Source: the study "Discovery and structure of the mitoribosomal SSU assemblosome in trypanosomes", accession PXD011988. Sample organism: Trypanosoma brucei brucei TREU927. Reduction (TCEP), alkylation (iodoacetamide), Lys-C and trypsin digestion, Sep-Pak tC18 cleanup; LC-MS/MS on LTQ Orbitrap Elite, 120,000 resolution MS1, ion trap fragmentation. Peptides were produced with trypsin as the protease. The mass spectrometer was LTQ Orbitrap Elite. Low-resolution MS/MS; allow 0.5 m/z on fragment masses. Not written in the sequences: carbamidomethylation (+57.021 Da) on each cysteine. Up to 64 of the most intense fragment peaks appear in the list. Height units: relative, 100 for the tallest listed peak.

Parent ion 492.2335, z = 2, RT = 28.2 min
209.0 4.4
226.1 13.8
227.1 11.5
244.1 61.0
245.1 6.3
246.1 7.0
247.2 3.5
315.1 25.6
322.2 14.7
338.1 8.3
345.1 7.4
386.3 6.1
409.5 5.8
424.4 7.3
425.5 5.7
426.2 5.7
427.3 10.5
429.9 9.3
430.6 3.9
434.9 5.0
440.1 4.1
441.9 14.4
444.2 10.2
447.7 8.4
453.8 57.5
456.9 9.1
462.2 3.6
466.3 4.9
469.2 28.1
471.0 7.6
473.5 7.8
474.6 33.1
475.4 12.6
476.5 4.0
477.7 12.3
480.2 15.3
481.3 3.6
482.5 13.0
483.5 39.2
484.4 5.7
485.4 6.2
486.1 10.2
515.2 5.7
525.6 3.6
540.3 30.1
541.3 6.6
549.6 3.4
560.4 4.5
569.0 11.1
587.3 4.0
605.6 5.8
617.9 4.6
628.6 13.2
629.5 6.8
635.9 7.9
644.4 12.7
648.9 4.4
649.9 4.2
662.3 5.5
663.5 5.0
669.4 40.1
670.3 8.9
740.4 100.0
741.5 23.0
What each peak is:
y2 +FR	322.2
y3 +F	469.2
y4 +A	540.3
y5 +E	669.4
y6 +A	740.4
b2 +DQ	244.1
b3 +A	315.1
b4 +E	444.2
b5 +A	515.2
b6 +F	662.3
b2-H2O	226.1
parent-H2O^2	483.5
y4 isotope	541.3
y5 isotope	670.3
y6 isotope	741.5
Peptide call: DQAEAFFR
Posterior probability: 99%
Mods: none
Molecular formula: C44H62N12O14
Backbone bonds with an ion: 5 of 7
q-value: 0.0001
Source protein: Mitochondrial RNA binding complex 1 subunit (Tb10.70.7960, Q38CK0)
Protein positions: 197-204
Organism: Trypanosoma brucei
Neutral mass: 982.452 Da
Residues the ladder does not order: D1-Q2, F7-R8